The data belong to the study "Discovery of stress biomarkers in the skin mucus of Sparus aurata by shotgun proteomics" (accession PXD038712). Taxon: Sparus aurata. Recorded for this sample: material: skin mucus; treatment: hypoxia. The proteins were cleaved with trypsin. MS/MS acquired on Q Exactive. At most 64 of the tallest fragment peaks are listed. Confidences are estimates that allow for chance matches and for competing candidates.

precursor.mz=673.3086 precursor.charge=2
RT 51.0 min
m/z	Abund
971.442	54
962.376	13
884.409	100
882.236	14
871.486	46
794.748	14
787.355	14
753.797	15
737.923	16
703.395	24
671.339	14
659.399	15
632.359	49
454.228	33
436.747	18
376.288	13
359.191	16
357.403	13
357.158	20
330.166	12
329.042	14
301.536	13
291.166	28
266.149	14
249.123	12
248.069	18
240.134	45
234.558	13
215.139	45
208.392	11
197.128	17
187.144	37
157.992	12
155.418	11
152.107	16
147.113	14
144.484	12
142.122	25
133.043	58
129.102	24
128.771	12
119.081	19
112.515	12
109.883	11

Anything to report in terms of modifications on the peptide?
Yes, carbamidomethylation on C3.

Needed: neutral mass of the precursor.
That works out to 1344.603 Da: (m/z − 1.00728) × 2.

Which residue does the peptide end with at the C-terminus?
That is lysine (K).

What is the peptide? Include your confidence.
LTC(cam)SPDFAYGSK [99%]

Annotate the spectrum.
y1-H2O = 129.102, immonium C(cam) = 133.043, y1 = 147.113, a2 = 187.144, b2-H2O = 197.128, b2 = 215.139, y3 = 291.166, b3-H2O = 357.158, y4 = 454.228, y7 = 787.355, y8 = 884.409, y9 = 971.442
Probable co-eluting peptide: GSLTDPAAPSLTSK (2+), giving b4 = 359.191, y6 = 632.359, y7 = 703.395, y9 = 871.486